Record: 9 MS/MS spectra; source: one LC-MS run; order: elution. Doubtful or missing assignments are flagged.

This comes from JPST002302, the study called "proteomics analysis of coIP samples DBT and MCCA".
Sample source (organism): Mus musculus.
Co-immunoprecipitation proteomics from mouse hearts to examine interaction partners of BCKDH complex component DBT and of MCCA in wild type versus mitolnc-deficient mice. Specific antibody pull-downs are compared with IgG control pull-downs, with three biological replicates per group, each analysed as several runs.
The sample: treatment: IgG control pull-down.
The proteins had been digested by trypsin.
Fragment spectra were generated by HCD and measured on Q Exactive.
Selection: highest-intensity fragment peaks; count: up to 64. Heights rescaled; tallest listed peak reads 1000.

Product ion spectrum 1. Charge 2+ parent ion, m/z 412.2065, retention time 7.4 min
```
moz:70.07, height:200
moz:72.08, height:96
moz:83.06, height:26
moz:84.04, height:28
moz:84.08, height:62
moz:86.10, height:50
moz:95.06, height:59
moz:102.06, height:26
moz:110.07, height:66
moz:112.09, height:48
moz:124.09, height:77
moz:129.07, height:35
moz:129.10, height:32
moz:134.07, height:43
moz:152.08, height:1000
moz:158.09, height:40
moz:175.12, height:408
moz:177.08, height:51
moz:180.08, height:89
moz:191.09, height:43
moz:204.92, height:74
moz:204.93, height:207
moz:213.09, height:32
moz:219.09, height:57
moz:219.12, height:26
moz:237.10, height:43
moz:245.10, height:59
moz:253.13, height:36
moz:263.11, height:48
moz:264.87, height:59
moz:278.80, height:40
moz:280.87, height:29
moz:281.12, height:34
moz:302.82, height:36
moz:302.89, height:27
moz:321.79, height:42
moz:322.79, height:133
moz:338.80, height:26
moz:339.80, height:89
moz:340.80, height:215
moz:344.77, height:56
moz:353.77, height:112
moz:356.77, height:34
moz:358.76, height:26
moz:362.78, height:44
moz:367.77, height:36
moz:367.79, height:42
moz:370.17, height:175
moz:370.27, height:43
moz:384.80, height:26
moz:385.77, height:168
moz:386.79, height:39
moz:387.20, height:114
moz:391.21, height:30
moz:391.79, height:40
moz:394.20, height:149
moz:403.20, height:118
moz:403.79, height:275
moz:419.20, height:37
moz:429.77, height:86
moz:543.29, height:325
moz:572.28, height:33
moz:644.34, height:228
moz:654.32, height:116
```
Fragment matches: y1 +R = 175.12, y3 +PD = 387.20, y5 +GV = 543.29, y6 +T = 644.34, b1 +[+42.0106]-H = 180.08, b2 +T = 281.12, y1-NH3 = 158.09, y3-NH3 = 370.17, b2-H2O = 263.11, b4-H2O = 419.20, a1 = 152.08, a2 = 253.13, prec-H2O^2 = 403.20, int PD = 213.09, immonium P = 70.07, immonium V = 72.08, immonium H = 110.07, immonium R-NH3 = 112.09
Proposed peptide: [+42.0106]-HTGVPDR
ID confidence: 85%
Also possible: none close

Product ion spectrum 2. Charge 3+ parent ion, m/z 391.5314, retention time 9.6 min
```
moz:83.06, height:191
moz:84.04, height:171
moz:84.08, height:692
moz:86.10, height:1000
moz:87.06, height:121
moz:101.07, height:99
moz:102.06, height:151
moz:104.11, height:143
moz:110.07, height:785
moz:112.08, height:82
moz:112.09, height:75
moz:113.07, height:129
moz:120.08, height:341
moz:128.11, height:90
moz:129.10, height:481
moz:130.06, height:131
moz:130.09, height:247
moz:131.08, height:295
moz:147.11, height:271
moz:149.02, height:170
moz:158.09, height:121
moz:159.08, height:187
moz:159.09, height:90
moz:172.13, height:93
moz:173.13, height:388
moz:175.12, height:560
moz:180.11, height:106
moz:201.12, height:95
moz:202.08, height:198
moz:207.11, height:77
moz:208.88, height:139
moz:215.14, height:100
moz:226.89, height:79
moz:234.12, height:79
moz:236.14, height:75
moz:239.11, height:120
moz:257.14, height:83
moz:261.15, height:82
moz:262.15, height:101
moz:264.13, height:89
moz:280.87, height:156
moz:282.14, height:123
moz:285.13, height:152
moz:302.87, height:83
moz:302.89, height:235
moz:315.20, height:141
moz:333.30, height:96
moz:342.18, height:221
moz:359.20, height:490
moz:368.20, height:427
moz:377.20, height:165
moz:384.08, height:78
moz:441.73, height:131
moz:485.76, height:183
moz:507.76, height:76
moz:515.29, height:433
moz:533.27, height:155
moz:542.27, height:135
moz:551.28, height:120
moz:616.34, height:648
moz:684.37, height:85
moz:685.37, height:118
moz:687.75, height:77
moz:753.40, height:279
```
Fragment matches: y1 +R = 175.12, y2 +S = 262.15, y3 +P = 359.20, y3^2 = 180.11, y5 +GV = 515.29, y6 +T = 616.34, y7 +H = 753.40, y7^2 = 377.20, y9^2 +NF = 507.76, y10^2 +S = 551.28, b2 +AS = 159.08, y1-NH3 = 158.09, y3-NH3 = 342.18, y7-H2O^2 = 368.20, y8-H2O^2 = 441.73, y10-H2O^2 = 542.27, a2 = 131.08, int SN = 202.08, int HT = 239.11, int FH-CO = 257.14, int FH = 285.13, immonium N = 87.06, immonium H = 110.07, immonium R-NH3 = 112.09, immonium F = 120.08
Proposed peptide: ASNFHTGVPSR
ID confidence: 75%
Also possible: none close

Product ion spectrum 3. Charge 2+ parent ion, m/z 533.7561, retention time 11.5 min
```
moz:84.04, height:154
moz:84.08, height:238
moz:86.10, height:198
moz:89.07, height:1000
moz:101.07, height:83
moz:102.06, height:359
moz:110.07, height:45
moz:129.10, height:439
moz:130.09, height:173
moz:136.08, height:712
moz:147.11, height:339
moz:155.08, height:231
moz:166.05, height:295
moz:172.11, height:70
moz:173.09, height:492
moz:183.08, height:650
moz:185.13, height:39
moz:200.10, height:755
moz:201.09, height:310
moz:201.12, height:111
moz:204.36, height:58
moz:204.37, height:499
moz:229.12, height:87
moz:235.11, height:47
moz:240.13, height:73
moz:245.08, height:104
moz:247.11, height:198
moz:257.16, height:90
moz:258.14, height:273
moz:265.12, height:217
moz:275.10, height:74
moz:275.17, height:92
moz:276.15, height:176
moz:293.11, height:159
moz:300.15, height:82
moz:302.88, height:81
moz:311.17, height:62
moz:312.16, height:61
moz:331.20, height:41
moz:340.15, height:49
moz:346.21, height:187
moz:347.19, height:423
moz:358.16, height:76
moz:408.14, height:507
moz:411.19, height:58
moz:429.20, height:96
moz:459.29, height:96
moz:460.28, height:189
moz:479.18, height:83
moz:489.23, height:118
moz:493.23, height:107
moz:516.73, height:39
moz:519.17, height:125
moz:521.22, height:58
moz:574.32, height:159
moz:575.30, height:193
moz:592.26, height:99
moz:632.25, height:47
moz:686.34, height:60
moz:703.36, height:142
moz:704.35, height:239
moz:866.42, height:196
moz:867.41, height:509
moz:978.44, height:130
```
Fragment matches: y1 +K = 147.11, y2 +Q[+0.9840] = 276.15, y3 +A = 347.19, y4 +I = 460.28, y5 +D = 575.30, y6 +E = 704.35, y7 +Y = 867.41, b2 +AQ = 200.10, y1-H2O = 129.10, y1-NH3 = 130.09, y2-H2O = 258.14, y6-H2O = 686.34, y8-NH3 = 978.44, y8-H2O^2 = 489.23, b2-NH3 = 183.08, a2 = 172.11, int DIA = 300.15, int EDI-H2O = 340.15, int EDI = 358.16, int YED = 408.14, int EDIA = 429.20, int YEDI = 521.22, immonium E-H2O = 84.04, immonium K-NH3 = 84.08, immonium L/I = 86.10, immonium Q = 101.07, immonium E = 102.06, immonium Y = 136.08
Proposed peptide: AQYEDIAQ[+0.9840]K
ID confidence: 80%
Also possible: none close

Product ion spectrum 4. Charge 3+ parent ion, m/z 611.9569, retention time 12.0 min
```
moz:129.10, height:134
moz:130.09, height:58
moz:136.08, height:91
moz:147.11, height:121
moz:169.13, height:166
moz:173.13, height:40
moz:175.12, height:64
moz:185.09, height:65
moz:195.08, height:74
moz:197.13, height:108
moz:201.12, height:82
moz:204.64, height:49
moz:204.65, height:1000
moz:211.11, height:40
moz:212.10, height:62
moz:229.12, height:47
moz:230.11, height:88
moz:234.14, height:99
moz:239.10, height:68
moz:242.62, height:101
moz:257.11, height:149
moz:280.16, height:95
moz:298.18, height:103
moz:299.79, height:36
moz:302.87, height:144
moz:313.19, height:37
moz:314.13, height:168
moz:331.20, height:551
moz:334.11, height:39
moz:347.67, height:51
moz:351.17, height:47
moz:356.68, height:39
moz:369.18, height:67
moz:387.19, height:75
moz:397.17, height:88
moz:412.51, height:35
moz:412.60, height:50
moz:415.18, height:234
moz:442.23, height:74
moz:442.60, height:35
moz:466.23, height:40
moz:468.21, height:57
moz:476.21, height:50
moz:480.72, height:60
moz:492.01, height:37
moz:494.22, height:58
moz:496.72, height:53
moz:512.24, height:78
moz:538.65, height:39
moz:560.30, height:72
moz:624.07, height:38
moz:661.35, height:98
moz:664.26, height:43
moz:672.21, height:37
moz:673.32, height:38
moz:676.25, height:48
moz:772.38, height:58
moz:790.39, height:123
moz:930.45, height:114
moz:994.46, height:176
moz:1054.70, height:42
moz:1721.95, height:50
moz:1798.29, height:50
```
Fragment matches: y1 +K = 147.11, y2 +S = 234.14, y3 +P = 331.20, y5 +TQ = 560.30, y6 +T = 661.35, y7 +E = 790.39, y9 +GM[+15.9949] = 994.46, b2 +[+42.0106]-VD = 257.11, b3 +G = 314.13, b4 +T = 415.18, b5 +P = 512.24, y1-H2O = 129.10, y1-NH3 = 130.09, y3-H2O = 313.19, y4-NH3 = 442.23, y7-H2O = 772.38, y7-NH3^2 = 387.19, y9-CH4SO = 930.45, b2-H2O = 239.10, b4-H2O = 397.17, b5-H2O = 494.22, a2 = 229.12, int TPV-H2O = 280.16, int TPV = 298.18, int GM[+15.9949]E = 334.11
Proposed peptide: [+42.0106]-VDGTPVTQGM[+15.9949]ETTQPSK
ID confidence: 90%
Also possible: none close

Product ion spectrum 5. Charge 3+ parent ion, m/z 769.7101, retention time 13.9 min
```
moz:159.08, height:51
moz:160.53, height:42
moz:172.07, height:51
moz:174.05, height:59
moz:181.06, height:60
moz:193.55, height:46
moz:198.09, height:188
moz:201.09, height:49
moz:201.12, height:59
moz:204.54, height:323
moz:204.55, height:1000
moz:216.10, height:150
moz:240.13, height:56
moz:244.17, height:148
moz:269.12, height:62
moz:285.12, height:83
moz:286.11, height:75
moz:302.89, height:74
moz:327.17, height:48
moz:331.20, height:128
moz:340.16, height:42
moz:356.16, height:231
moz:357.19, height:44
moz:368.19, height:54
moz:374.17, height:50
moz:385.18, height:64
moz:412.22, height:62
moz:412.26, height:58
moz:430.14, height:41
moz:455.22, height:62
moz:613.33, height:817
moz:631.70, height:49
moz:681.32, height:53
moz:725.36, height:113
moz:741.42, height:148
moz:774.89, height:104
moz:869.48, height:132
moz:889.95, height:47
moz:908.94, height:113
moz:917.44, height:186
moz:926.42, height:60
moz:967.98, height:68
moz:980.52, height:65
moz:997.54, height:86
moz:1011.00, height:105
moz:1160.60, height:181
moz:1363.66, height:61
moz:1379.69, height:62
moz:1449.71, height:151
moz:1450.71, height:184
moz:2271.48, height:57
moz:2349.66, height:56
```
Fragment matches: y2 +PK = 244.17, y3 +S = 331.20, y6 +PGQ = 613.33, y7 +K = 741.42, y8 +Q = 869.48, y9 +Q = 997.54, y10 +Y = 1160.60, y12 +AW[+31.9898] = 1449.71, y12^2 = 725.36, y13^2 +V = 774.89, y18^2 = 1011.00, b2 +AS = 159.08, y9-NH3 = 980.52, y11-NH3^2 = 681.32, b3-H2O = 269.12, y12+i = 1450.71
Proposed peptide: ASQNVGSDVAW[+31.9898]YQQKPGQSPK
ID confidence: 90%
Also possible: none close

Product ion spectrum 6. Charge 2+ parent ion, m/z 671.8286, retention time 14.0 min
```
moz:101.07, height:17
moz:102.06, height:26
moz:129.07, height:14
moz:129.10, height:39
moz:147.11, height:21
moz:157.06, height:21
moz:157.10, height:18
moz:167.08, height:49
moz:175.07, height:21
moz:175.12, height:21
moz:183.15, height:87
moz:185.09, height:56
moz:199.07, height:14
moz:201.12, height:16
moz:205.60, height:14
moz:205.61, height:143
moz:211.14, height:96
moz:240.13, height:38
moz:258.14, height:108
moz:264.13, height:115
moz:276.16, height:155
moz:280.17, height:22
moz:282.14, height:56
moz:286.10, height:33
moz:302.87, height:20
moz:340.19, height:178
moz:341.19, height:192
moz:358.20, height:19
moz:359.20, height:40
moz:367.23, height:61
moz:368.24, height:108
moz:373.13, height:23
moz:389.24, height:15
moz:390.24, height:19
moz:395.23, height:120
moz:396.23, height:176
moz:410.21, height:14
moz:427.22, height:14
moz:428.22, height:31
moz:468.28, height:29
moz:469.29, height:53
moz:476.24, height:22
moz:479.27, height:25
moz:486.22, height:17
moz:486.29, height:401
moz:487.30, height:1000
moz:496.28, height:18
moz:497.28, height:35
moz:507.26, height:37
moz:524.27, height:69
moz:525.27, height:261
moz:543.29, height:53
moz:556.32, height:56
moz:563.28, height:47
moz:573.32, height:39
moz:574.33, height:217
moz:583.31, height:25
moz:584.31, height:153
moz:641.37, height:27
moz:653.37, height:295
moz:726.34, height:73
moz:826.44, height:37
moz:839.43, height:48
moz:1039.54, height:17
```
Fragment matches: y1 +K = 147.11, y4 +SNQ = 476.24, y5 +S = 563.28, y6 +Y = 726.34, y7 +L = 839.43, y9 +SL = 1039.54, b2 +SS = 175.07, y1-H2O = 129.10, y2-NH3 = 258.14, b2-H2O = 157.06, b3-H2O = 286.10, b4-H2O = 373.13, b5-H2O = 486.22, immonium Q = 101.07
Proposed peptide: SSQ[+0.9840]SLLYSSNQK
ID confidence: 90%
Also possible: none close

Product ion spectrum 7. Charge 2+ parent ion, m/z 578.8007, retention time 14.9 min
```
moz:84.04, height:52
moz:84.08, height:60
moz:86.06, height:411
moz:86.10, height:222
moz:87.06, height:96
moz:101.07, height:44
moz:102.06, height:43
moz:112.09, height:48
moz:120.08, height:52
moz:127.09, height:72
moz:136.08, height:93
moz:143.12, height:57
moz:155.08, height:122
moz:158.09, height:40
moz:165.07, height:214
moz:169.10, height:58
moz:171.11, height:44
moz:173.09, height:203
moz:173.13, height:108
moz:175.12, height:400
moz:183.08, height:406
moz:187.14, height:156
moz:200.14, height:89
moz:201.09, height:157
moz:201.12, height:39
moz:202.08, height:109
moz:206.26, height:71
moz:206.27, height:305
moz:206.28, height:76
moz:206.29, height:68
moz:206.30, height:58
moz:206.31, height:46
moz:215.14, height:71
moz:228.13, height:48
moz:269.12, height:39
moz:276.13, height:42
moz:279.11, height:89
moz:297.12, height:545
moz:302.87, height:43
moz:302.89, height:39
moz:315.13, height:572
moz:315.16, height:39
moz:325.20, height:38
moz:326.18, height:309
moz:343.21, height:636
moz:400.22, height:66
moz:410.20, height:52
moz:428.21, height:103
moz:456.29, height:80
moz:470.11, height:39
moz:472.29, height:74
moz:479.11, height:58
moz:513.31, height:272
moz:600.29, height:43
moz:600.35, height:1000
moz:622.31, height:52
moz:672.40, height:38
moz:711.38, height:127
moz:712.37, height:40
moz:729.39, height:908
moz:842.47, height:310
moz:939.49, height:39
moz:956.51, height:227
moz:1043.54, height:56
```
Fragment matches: y1 +R = 175.12, y3 +PA = 343.21, y4 +I = 456.29, y5 +G = 513.31, y6 +S = 600.35, y7 +E = 729.39, y8 +L = 842.47, y9 +N = 956.51, y10 +S = 1043.54, b2 +[+42.0106]-AS = 201.09, b3 +N = 315.13, b4 +L = 428.21, y1-NH3 = 158.09, y3-H2O = 325.20, y3-NH3 = 326.18, y7-H2O = 711.38, y9-NH3 = 939.49, b2-H2O = 183.08, b3-H2O = 297.12, b4-H2O = 410.20, a1 = 86.06, a2 = 173.09, a4 = 400.22, int GI-CO = 143.12, int PA = 169.10, int GI = 171.11, int NL-CO = 200.14, int SN = 202.08, int NL = 228.13, int SNL = 315.16, immonium E-H2O = 84.04, immonium L/I = 86.10, immonium N = 87.06, immonium E = 102.06, immonium R-NH3 = 112.09
Proposed peptide: [+42.0106]-ASNLESGIPAR
ID confidence: 90%
Also possible: none close

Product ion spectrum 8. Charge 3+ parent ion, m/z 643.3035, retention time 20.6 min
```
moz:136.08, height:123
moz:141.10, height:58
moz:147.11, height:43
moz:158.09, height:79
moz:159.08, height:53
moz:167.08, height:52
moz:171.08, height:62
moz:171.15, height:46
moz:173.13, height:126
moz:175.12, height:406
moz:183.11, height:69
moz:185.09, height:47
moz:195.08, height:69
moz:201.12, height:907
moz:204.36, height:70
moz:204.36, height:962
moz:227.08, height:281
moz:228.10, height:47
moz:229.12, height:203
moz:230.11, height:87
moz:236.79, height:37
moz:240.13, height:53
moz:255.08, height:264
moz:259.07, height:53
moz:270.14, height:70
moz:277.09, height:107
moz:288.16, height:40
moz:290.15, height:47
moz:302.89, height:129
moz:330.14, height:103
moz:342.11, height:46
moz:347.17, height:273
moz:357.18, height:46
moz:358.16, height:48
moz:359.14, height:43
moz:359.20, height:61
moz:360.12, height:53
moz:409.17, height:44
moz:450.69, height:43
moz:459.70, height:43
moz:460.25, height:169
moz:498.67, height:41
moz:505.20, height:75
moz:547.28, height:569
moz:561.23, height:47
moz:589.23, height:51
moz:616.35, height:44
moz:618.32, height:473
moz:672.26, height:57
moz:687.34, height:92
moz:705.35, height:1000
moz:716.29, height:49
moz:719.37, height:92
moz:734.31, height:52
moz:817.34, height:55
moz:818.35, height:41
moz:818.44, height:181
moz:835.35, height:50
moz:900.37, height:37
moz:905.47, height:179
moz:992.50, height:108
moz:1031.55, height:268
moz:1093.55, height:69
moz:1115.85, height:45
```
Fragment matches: y1 +R = 175.12, y2 +D = 290.15, y3 +G = 347.17, y4 +L = 460.25, y5 +S = 547.28, y6 +A = 618.32, y7 +S = 705.35, y8 +L = 818.44, y9 +S = 905.47, y10 +S = 992.50, y11 +T = 1093.55, b2 +DI = 229.12, b3 +Q[+0.9840] = 358.16, b4 +M[+15.9949] = 505.20, b6 +TQ = 734.31, b7 +T = 835.35, y1-NH3 = 158.09, y3-NH3 = 330.14, y7-H2O = 687.34, b6-H2O = 716.29, b7-H2O = 817.34, a2 = 201.12, int SA = 159.08, int TQ = 230.11, int SSL-H2O = 270.14, int Q[+0.9840]M[+15.9949] = 277.09, int SSL = 288.16
Proposed peptide: DIQ[+0.9840]M[+15.9949]TQTTSSLSASLGDR
ID confidence: 90%
Also possible: DIQM[+15.9949]TQ[+0.9840]TTSSLSASLGDR, 10%

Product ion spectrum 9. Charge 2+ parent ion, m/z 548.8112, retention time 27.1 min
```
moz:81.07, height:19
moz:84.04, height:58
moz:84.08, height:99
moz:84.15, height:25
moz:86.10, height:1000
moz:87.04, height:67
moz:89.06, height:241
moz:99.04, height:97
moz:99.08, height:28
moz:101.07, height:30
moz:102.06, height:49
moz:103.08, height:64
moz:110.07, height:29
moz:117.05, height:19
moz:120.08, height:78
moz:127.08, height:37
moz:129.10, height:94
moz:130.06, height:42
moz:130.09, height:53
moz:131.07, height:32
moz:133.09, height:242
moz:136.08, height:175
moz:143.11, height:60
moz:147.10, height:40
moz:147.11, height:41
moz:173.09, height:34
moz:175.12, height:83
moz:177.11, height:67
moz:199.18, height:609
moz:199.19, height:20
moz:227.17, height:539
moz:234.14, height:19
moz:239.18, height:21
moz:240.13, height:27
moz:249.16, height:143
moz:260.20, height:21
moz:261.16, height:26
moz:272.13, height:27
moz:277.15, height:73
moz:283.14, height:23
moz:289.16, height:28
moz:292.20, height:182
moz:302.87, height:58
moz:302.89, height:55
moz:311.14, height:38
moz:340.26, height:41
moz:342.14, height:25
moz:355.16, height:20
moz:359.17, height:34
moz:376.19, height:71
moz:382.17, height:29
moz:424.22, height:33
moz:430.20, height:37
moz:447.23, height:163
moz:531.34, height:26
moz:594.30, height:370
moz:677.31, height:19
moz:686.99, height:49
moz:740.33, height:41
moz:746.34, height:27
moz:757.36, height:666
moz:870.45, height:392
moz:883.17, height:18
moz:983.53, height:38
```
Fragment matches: y1 +R = 175.12, y2 +N = 289.16, y3 +S = 376.19, y4 +A = 447.23, y5 +F = 594.30, y6 +Y = 757.36, y7 +I = 870.45, y8 +L = 983.53, b2 +LL = 227.17, b3 +I = 340.26, y2-NH3 = 272.13, y3-NH3 = 359.17, y4-NH3 = 430.20, y6-NH3 = 740.33, a2 = 199.18, int IY-CO = 249.16, int IY = 277.15, int YF-CO = 283.14, int YF = 311.14, int YFA = 382.17, int IYF = 424.22, immonium L/I = 86.10, immonium F = 120.08, immonium Y = 136.08
Proposed peptide: LLIYFASNR
ID confidence: 75%
Also possible: none close